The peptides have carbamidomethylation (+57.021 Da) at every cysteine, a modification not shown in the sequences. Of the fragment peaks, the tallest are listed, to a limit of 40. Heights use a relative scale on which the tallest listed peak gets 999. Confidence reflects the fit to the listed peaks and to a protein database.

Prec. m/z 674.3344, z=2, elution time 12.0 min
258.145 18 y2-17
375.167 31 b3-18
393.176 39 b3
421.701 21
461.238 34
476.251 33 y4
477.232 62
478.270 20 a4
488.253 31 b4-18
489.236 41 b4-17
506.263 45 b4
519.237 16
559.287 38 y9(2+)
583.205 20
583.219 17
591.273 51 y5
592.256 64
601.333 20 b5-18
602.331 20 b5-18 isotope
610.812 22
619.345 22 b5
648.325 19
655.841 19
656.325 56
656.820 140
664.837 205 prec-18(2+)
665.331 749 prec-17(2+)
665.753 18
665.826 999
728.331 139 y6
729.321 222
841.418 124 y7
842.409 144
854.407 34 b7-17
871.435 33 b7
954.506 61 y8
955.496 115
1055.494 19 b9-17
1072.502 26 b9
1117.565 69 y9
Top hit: QTYLLHDSNQK with an M+1 precursor [85%]
Mods: none; Share of listed intensity explained: 48%

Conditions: The study's record names Pichia kudriavzevii and Pichia kluyveri. Tryptic peptides (200 ng) separated on nanoElute C18 column with 20-min gradient; timsTOF Pro 2, DDA-PASEF, m/z 100–1700, label-free; identification with PEAKS. Recorded for this sample: material: cells from culture; treatment: mono-culture. The digesting enzyme was trypsin. Spectrometer: timsTOF Pro.